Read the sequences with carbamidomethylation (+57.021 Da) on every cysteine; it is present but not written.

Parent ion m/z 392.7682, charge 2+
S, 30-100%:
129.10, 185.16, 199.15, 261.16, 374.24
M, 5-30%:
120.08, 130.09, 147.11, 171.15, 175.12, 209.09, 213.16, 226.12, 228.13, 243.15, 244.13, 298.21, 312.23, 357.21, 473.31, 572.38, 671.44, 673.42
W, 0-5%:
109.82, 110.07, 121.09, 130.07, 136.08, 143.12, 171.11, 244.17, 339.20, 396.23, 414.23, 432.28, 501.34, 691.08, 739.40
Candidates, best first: {"LVVVINK": "99%"}
Modified residues: none | Elemental formula: C37H69N9O9 | Calculated mass: 783.5218 Da | Mass error: +0.0 ppm | Share of listed intensity explained: 85% | Bond coverage: 6 of 6 | Residues whose order the peaks leave open: none
Interpreted peaks: 129.10 [y1-18] | 130.09 [y1-17] | 147.11 [y1] | 171.15 [internal VV-28] | 185.16 [a2] | 199.15 [internal VV] | 213.16 [b2] | 228.13 [internal IN] | 243.15 [y2-18] | 244.13 [y2-17] | 261.16 [y2] | 298.21 [internal VVV] | 312.23 [b3] | 357.21 [y3-17] | 374.24 [y3] | 473.31 [y4] | 572.38 [y5] | 671.44 [y6]

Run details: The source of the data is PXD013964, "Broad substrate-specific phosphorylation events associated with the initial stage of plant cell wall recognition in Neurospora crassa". The material is from Neurospora crassa. Digestion of the proteins employed trypsin. Instrument | Q Exactive.